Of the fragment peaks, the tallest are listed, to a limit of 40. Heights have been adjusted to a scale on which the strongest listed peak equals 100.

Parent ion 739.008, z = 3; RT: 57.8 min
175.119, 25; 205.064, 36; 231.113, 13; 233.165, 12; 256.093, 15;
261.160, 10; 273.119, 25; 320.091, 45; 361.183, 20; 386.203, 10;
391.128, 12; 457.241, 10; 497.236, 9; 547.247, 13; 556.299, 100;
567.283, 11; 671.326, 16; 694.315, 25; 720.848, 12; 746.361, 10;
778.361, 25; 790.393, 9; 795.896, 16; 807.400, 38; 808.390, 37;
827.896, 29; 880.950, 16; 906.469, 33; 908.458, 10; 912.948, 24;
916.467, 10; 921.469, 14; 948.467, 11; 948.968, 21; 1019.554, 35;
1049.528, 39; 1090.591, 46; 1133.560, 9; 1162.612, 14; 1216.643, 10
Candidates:
1. M(ox)GDAGLVDM(ox)MLGALHDPFHR | 50%
2. M(ox)GDAGLVDMM(ox)LGALHDPFHR | 45%
The site of the modification is ambiguous.
Protein match: Beta-ketothiolase BktB (bktB, Q0KBP1)
Observed mass: 2214.002 Da
Peak identities (top candidate): {"y1": 175.12, "b2": 205.06, "b3-CH4SO": 256.09, "b3": 320.09, "b4": 391.13, "b6-CH4SO": 497.24, "y4": 556.30, "y5": 671.33, "y12++": 720.85, "y13-CH4SO++": 746.36, "y13++": 778.36, "y14-CH4SO++": 795.90, "y6": 808.39, "y14++": 827.90, "y16-CH4SO++": 880.95, "y16++": 912.95, "y17-CH4SO++": 916.47, "y7": 921.47, "y17++": 948.47, "y17++ M+1": 948.97, "y9": 1049.53, "y10": 1162.61}
Apparently also in the isolation window: SANIALVLFADGER (2+), giving b3 273.12, y3 361.18, b4 386.20, b5 457.24, y5 547.25, y6 694.32, y7 807.40, y8 906.47, y9 1019.55, y10 1090.59

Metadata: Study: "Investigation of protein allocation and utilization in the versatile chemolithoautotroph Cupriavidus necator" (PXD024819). The sample comes from Cupriavidus necator H16. The sample: strain: H16 (DSM 428); genome: GCA_000009285.2; material: whole cells; setting: chemostat steady state; medium: minimal medium, ammonium limitation (fructose carbon source); dilution rate: 0.25 per hour. Proteolytic enzyme: trypsin. The fragmentation method was HCD, and the measurements were made on Q Exactive HF.